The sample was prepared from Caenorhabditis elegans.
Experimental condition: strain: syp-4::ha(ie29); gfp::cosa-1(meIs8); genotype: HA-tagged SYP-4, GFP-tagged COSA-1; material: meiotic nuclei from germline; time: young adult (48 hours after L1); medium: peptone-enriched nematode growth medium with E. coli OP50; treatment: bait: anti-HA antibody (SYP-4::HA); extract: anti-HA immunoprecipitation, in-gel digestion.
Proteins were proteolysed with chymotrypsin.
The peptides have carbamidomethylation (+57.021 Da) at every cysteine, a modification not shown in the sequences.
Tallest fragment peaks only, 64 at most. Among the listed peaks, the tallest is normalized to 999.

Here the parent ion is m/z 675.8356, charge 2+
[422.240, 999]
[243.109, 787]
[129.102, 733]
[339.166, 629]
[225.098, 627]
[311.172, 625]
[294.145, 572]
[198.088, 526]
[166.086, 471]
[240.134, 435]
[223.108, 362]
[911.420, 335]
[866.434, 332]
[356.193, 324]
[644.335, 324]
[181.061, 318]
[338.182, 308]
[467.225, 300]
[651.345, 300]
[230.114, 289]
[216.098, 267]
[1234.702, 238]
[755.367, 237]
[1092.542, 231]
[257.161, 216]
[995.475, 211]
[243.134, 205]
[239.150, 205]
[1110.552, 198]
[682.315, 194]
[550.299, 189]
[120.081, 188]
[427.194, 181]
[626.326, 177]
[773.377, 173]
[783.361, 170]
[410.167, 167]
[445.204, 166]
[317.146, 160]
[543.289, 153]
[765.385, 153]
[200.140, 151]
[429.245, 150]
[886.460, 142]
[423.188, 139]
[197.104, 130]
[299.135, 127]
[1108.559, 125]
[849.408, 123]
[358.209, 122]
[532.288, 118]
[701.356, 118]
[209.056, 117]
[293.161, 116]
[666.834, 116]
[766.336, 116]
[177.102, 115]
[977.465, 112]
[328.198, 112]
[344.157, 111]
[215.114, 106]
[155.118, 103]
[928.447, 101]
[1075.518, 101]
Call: QNLETNTQKAGF (0.99)
Modifications: none; Theoretical neutral mass: 1349.6575 Da; Share of listed intensity explained: 66%; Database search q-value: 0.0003; Protein: Cytochrome b-c1 complex subunit 1, mitochondrial (ucr-1, P98080); Protein positions: 392-403; Taxon: Caenorhabditis elegans; Neutral mass: 1349.657 Da; Order not fixed by the main ion series: Q1-N2
Fragment ions: imm F at 120.081; y1 at 166.086; internal TN-18 at 198.088; internal KA at 200.140; a2 at 215.114; internal TN at 216.098; y2 at 223.108; b2-18 at 225.098; internal TQ at 230.114; b2 at 243.109; internal LE at 243.134; internal QK at 257.161; y3 at 294.145; internal TNT-18 at 299.135; internal TNT at 317.146; a3 at 328.198; b3-18 at 338.182; b3-17 at 339.166; internal NTQ at 344.157; b3 at 356.193; internal TQK at 358.209; y4 at 422.240; internal TQKA at 429.245; internal TNTQ at 445.204; b4-18 at 467.225; y5 at 550.299; y6 at 651.345; prec-18^2+ at 666.834; b6-18 at 682.315; y7 at 765.385; b7-18 at 783.361; y8-17 at 849.408; y8 at 866.434; b8-18 at 911.420; y9-18 at 977.465; y9 at 995.475; y10 at 1108.559; b10-18 at 1110.552